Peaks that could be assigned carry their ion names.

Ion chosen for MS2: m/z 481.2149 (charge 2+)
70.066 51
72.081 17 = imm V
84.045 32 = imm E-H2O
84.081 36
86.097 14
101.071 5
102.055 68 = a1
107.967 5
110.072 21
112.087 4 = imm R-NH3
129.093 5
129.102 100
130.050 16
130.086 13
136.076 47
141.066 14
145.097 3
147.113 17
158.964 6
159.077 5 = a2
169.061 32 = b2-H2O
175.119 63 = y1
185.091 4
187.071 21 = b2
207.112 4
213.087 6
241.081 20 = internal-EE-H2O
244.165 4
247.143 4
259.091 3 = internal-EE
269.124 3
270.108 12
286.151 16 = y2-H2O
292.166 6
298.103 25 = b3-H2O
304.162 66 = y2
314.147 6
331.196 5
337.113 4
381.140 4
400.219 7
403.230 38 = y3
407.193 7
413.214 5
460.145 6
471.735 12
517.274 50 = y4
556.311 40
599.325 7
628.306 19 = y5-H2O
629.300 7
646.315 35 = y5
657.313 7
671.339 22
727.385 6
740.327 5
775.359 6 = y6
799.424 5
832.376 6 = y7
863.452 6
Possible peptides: {"EGEENVER": "99%"}
PTMs: none; Molecular formula: C37H60N12O18; Calculated mass: 960.4149 Da; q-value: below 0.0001; Source protein: Atypical kinase COQ8, mitochondrial (COQ8, P27697); Residues: 48-55; Taxon: Saccharomyces cerevisiae; Stretches of unproven order: none
Likely interfering peptide: YKDPQSPK (2+), giving y1 147.113, y2 244.165, b2 292.166, y3 331.196, b3 407.193, y5 556.311, y6 671.339

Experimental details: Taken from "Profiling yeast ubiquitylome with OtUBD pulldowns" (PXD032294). The sample comes from Saccharomyces cerevisiae. The sample: material: whole cell lysate, affinity pulldown eluate; medium: YPD; time: mid-exponential phase. The enzyme used for digestion was trypsin. These spectra were measured on Q Exactive.